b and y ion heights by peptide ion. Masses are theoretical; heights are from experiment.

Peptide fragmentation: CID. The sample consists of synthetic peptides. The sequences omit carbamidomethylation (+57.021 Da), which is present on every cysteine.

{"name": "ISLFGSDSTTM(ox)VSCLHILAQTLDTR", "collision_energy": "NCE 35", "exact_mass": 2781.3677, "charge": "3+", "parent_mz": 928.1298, "m_z": [276.167, 314.207, 391.194, 459.256, 461.276, 518.297, 584.328, 605.325, 640.870, 720.356, 733.384, 764.401, 804.421, 807.388, 813.935, 876.900, 887.453, 908.436, 917.505, 937.977, 988.501, 989.984, 1009.484, 1025.503, 1030.589, 1032.017, 1089.530, 1133.046, 1140.056, 1156.519, 1161.557, 1167.648, 1196.598, 1235.091, 1254.111, 1255.588, 1291.633, 1304.635, 1335.149, 1342.620, 1615.734], "rel_int": [3, 3, 1, 2, 3, 1, 2, 2, 3, 8, 4, 15, 9, 2, 11, 4, 7, 5, 10, 3, 16, 2, 2, 1, 4, 41, 30, 32, 3, 3, 100, 3, 2, 23, 9, 4, 10, 13, 2, 3, 1], "assignment": ["y2", "b3", "y3", "y8++", "b4", "b5", "y10++", "y5", "y11++", "b7", "y6", "y13++", "y7", "b8", "y14++", "b16++", "y15++", "b9", "y8", "y16++", "y17++", "b18++", "b10", "b19++", "y9", "y18++", "y19++", "y20++", "b21++", "b11", "y21++", "y10", "b22++", "y22++", "b23++", "b12", "y23++", "b24++", "y24++", "b13", "b15"]}

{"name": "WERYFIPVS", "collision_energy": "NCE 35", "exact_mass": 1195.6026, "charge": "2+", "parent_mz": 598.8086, "m_z": [302.171, 415.255, 448.227, 472.230, 496.753, 546.287, 562.324, 635.294, 782.362, 881.488, 895.446], "rel_int": [51, 6, 2, 2, 25, 85, 2, 1, 5, 2, 100], "assignment": ["y3", "y4", "b6++", "b3", "b7++", "b8++", "y5", "b4", "b5", "y7", "b6"]}

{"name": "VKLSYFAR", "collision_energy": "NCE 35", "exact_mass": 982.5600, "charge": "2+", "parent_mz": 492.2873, "m_z": [175.119, 228.171, 246.156, 341.255, 369.713, 378.706, 393.224, 405.231, 428.287, 442.753, 556.288, 591.350, 643.320, 738.419, 756.404, 809.456], "rel_int": [2, 17, 1, 10, 1, 4, 5, 1, 4, 24, 9, 2, 37, 3, 100, 2], "assignment": ["y1", "b2", "y2", "b3", "b6++", "y6++", "y3", "b7++", "b4", "y7++", "y4", "b5", "y5", "b6", "y6", "b7"]}

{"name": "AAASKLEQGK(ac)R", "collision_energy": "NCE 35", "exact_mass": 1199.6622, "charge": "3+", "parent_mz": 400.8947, "m_z": [143.081, 214.119, 336.190, 450.767, 494.283, 529.801, 530.305, 565.320], "rel_int": [16, 3, 1, 3, 28, 44, 100, 25], "assignment": ["b2", "b3", "b7++", "y7++", "y8++", "y9++", "y4", "y10++"]}

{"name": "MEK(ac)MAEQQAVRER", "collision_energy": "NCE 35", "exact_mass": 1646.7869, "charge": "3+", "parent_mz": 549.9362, "m_z": [261.090, 281.622, 379.717, 431.196, 443.746, 445.691, 508.268, 509.720, 543.786, 562.236, 609.306, 633.273, 694.359, 758.880, 762.316], "rel_int": [6, 2, 1, 17, 8, 2, 7, 1, 31, 1, 66, 1, 100, 39, 1], "assignment": ["b2", "b4++", "y6++", "b3", "y7++", "b7++", "y8++", "b8++", "y9++", "b4", "y10++", "b5", "y11++", "y12++", "b6"]}

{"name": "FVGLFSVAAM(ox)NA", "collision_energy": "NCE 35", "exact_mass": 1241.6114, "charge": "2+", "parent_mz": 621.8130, "m_z": [204.098, 247.144, 304.166, 351.133, 417.250, 422.170, 493.208, 564.318, 592.276, 651.350, 679.308, 750.419, 821.456, 826.376, 892.493, 939.460, 996.482, 1039.528, 1095.550], "rel_int": [12, 4, 4, 29, 19, 48, 100, 84, 44, 19, 58, 90, 45, 29, 30, 1, 7, 36, 3], "assignment": ["y2", "b2", "b3", "y3", "b4", "y4", "y5", "b5", "y6", "b6", "y7", "b7", "b8", "y8", "b9", "y9", "y10", "b10", "y11"]}

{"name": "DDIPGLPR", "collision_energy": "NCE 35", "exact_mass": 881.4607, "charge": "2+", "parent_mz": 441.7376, "m_z": [231.061, 270.169, 272.172, 326.711, 344.145, 385.256, 539.330, 611.304, 652.414], "rel_int": [1, 10, 4, 4, 55, 2, 100, 3, 1], "assignment": ["b2", "y5++", "y2", "y6++", "b3", "y3", "y5", "b6", "y6"]}

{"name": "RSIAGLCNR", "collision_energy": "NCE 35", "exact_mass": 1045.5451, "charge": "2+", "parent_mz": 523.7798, "m_z": [175.119, 244.140, 289.162, 357.224, 428.262, 449.193, 485.283, 562.277, 598.367, 619.298, 690.335, 758.398, 803.419, 872.441, 890.451], "rel_int": [31, 12, 12, 19, 38, 12, 44, 6, 88, 31, 38, 38, 50, 56, 100], "assignment": ["y1", "b2", "y2", "b3", "b4", "y3", "b5", "y4", "b6", "y5", "y6", "b7", "y7", "b8", "y8"]}

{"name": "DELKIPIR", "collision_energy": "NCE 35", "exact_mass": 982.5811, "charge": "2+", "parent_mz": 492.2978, "m_z": [175.119, 243.632, 245.077, 288.203, 313.721, 358.161, 370.263, 385.256, 434.784, 498.340, 599.340, 626.435, 739.519, 809.477], "rel_int": [9, 2, 40, 1, 7, 17, 69, 100, 20, 73, 24, 57, 17, 5], "assignment": ["y1", "b4++", "b2", "y2", "y5++", "b3", "y6++", "y3", "y7++", "y4", "b5", "y5", "y6", "b7"]}

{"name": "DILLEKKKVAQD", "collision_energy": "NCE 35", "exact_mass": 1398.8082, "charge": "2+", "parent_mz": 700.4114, "m_z": [229.118, 262.103, 333.140, 342.202, 356.716, 408.751, 420.763, 432.209, 455.286, 473.272, 484.811, 529.814, 534.345, 560.304, 569.863, 584.329, 586.356, 633.893, 642.898, 688.399, 816.494, 840.519, 945.536, 968.614, 1058.620, 1067.682, 1138.719, 1171.704], "rel_int": [10, 5, 4, 14, 1, 1, 2, 3, 10, 2, 4, 20, 2, 13, 9, 9, 29, 60, 100, 14, 22, 11, 23, 11, 7, 15, 21, 3], "assignment": ["b2", "y2", "y3", "b3", "b6++", "y7++", "b7++", "y4", "b4", "y8++", "b8++", "y9++", "b9++", "y5", "b10++", "b5", "y10++", "b11++", "y11++", "y6", "y7", "b7", "y8", "b8", "y9", "b9", "b10", "y10"]}